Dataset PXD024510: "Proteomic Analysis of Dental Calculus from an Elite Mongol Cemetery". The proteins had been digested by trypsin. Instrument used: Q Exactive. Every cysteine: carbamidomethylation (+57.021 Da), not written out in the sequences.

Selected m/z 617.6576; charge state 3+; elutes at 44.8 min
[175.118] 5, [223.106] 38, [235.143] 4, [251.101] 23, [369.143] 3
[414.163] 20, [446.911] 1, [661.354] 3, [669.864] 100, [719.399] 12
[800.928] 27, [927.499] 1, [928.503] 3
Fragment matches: {"175.118": "y1", "223.106": "a2", "251.101": "b2", "414.163": "b3", "661.354": "y12-NH3^2", "669.864": "y12^2", "719.399": "y13^2", "800.928": "y14^2", "927.499": "y8"}
Best candidate: SYYVPASRPIATSPWR (90%)
PTMs: none | Calculated monoisotopic mass: 1849.9475 Da | Mass error: +1.9 ppm | Backbone bonds with an ion: 5 of 15